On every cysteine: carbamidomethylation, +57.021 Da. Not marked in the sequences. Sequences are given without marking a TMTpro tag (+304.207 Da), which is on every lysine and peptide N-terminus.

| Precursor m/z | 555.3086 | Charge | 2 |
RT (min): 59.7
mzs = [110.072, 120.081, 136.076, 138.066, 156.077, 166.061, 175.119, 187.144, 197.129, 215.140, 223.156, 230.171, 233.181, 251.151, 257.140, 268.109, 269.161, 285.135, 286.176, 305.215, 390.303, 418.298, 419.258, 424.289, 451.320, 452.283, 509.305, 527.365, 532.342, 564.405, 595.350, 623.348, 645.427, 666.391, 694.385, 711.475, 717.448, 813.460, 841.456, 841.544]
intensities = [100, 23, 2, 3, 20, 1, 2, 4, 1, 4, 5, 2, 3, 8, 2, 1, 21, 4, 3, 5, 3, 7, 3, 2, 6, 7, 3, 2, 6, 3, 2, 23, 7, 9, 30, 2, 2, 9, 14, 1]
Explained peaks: 110.072 immonium H; 120.081 immonium F; 251.151 y2-H2O; 257.140 FH-CO internal; 269.161 y2; 285.135 FH internal; 305.215 intact tag; 424.289 a1; 452.283 b1; 509.305 b2; 595.350 a3; 623.348 b3; 666.391 a4; 694.385 b4; 813.460 a5; 841.456 b5
Suggested sequence: FGNAFHL
Confidence: good, 90%
Next best: none close
Modifications: only the fixed ones
Elemental formula: C47[13C]7H77N11[15N]2O12
Monoisotopic mass: 1108.5990 Da
Matched intensity: 74%
Bonds covered: 5 of 6
Protein: Pre-mRNA-processing-splicing factor 8 (PRPF8, Q6P2Q9)
Residues: 540-546
Taxon: Homo sapiens
Measured neutral mass: 1108.603 Da
Order taken from the database: H6-L7

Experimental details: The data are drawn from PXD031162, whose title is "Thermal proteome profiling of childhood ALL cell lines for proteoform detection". This sample is of Homo sapiens origin. Thermal proteome profiling of 20 childhood B cell precursor acute lymphoblastic leukemia cell lines was used to detect functional proteoform groups from peptide melting curves and to link proteoform thermal stability to drug sensitivity. Each TMTpro 16-plex set combines eight heating temperatures (41–63 °C) of two cell lines and was deeply fractionated by HiRIEF before LC-MS/MS. Experimental condition: material: cells; health: childhood B cell precursor acute lymphoblastic leukemia; extract: soluble protein after heat treatment; fraction: 55. The digesting enzyme was trypsin. Fragmentation was carried out by HCD, with Q Exactive HF as the instrument.